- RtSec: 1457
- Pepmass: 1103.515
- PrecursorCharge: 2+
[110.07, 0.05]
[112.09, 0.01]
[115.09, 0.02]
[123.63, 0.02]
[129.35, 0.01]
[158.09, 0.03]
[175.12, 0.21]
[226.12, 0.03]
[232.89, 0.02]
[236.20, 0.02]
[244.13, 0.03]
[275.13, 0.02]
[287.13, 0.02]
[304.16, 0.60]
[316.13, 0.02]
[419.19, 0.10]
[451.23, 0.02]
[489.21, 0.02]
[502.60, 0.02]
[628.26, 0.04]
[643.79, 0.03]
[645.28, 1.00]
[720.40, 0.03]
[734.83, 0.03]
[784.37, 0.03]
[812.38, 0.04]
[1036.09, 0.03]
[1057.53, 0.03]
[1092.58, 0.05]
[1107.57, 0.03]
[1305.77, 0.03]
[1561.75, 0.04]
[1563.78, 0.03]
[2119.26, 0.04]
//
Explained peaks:
m/z 175.12: y1
m/z 304.16: y2
m/z 419.19: y3
m/z 645.28: y5
m/z 1057.53: y9
m/z 244.13: b3
m/z 812.38: b9
m/z 1561.75: b16
m/z 158.09: y1-NH3
m/z 287.13: y2-NH3
m/z 628.26: y5-NH3
m/z 226.12: b3-H2O
m/z 115.09: a2
m/z 275.13: internal HH
m/z 110.07: immonium H
m/z 112.09: immonium R-NH3
Best match: AATMTAAGHHAEVVVDPEDER - probable
Modifications: none
Theoretical neutral mass: 2205.0120 Da
Matched intensity: 83%
Cleavages seen: 7 of 20
Protein match: Bystin (BYSL, Q13895)
Location: 111-131
Organism: Homo sapiens
Precursor neutral mass: 2205.015 Da

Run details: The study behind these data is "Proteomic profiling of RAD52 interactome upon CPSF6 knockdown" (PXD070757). The sample originates from Homo sapiens. The proteins had been digested by trypsin. MS/MS on Q Exactive, fragmentation by HCD.